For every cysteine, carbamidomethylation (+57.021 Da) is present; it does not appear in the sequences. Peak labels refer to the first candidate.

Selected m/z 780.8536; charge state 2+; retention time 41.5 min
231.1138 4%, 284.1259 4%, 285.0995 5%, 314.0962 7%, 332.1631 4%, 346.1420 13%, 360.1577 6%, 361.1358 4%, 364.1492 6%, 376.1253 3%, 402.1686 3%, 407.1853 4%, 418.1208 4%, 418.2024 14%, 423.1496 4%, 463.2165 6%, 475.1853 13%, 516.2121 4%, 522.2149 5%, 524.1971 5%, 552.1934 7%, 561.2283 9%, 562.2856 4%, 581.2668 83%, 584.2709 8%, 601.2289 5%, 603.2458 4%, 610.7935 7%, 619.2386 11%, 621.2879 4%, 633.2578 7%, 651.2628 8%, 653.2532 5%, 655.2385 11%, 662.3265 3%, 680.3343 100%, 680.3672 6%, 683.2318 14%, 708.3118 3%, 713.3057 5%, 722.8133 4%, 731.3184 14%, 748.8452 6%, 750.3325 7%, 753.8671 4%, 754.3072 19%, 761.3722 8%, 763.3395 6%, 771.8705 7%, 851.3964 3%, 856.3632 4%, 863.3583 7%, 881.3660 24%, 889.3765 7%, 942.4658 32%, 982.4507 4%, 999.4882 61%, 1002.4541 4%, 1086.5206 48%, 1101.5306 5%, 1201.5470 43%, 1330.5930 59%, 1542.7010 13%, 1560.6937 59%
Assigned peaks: {"b2": 231.1138, "a3": 332.1631, "b3": 360.1577, "y3": 418.2024, "internal DSGY": 423.1496, "b4": 475.1853, "y4": 581.2668, "b6-H2O": 601.2289, "b6": 619.2386, "y5-H2O": 662.3265, "y5": 680.3343, "y12 2+": 731.3184, "b8-H2O": 863.3583, "b8": 881.3660, "y7": 942.4658, "y8": 999.4882, "y9": 1086.5206, "y10": 1201.5470, "y11": 1330.5930, "p": 1560.6937}
Proposed peptide: VMEDSGYVVYENR
Reliability: very strong, 99%
Modifications: none
Formula: C67H101N17O24S
Calculated monoisotopic mass: 1559.6926 Da
Intensity explained: 68%
Backbone bonds with an ion: 9 of 12
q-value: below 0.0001
Precursor neutral mass: 1559.693 Da

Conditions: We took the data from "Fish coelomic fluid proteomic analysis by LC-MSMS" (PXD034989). Protein cleavage by trypsin. Data were collected on timsTOF Pro.